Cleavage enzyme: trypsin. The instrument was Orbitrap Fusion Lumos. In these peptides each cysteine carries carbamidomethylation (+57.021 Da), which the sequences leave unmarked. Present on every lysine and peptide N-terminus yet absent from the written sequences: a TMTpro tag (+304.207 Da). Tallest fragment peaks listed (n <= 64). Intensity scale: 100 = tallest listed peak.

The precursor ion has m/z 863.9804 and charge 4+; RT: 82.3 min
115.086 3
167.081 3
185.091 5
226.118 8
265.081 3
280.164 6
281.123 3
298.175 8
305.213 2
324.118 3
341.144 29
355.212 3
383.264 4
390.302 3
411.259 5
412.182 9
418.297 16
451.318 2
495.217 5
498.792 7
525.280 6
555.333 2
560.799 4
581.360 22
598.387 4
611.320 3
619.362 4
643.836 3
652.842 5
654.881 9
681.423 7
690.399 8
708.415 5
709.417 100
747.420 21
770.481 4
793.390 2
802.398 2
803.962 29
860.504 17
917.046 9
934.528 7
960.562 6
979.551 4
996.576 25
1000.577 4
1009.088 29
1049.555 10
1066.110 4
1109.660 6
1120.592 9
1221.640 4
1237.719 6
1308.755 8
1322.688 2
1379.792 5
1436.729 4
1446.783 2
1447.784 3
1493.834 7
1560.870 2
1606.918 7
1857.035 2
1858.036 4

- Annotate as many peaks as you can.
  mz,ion
451.318,y1
770.481,y3
996.576,y5
498.792,y5^2
1109.660,y6
555.333,y6^2
1237.719,y7
619.362,y7^2
1308.755,y8
654.881,y8^2
1379.792,y9
690.399,y9^2
1493.834,y10
747.420,y10^2
1606.918,y11
803.962,y11^2
860.504,y12^2
917.046,y13^2
960.562,y14^2
1009.088,y15^2
1066.110,y16^2
418.297,b1
581.360,b2
709.417,b3
934.528,b5
1049.555,b6
1120.592,b7
1221.640,b8
1322.688,b9
1436.729,b10
979.551,y5-NH3
1000.577,y15-NH3^2
390.302,a1
681.423,a3
167.081,internal-PS-H2O
185.091,internal-PS
226.118,internal-QP
280.164,internal-PSL-H2O
298.175,internal-PSL
341.144,internal-PQD
411.259,internal-PSLI
412.182,internal-PQDA
305.213,intact tag

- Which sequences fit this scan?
  LYQPQDATTNPSLILNAAQIPEYRK - 99%

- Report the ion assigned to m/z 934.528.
  The peak at m/z 934.528 belongs to b5, i.e. the first 5 residues (LYQPQ), charge 1+.